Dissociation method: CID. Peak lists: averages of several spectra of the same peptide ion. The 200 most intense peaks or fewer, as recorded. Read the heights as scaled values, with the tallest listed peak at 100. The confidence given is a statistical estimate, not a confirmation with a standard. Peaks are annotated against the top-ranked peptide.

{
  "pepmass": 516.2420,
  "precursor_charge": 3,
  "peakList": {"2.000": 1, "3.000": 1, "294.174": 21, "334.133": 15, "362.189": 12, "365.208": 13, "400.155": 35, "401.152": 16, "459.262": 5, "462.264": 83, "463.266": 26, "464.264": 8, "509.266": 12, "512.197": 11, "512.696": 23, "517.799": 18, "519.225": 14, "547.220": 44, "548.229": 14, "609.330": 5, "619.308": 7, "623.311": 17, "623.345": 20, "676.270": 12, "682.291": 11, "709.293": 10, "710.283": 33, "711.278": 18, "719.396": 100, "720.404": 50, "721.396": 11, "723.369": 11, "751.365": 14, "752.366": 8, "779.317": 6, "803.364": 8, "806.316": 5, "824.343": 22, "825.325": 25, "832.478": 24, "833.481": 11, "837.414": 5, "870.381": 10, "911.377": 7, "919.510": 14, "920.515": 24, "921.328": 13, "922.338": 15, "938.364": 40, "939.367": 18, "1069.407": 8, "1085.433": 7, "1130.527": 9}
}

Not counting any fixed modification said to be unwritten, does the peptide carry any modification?
Nope.

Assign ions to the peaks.
y2 294.174
y3 365.208
y4 462.264
y5 609.330
y6 723.369
y6^2+ 362.189
y7 837.414
b3 400.155
b4 547.220
b5 710.283
b7 938.364
b8 1085.433
y9-NH3 1130.527
b6-H2O 806.316
b7-NH3 921.328
a4 519.225
a5 682.291
b3 M+1 401.152
y4 M+1 463.266
y4 M+2 464.264
b4 M+1 548.229
b5 M+1 711.278
b7-NH3 M+1 922.338
b7 M+1 939.367

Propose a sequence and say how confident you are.
DFHFYNNFPAFK (confidence 0.99)

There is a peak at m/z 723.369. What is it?
The peak at m/z 723.369 belongs to y6, i.e. the last 6 residues (NFPAFK), charge 1+.

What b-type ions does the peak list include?
b3, b4, b5, b7 and b8.

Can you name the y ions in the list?
y2, y3, y4, y5, y6 and y7.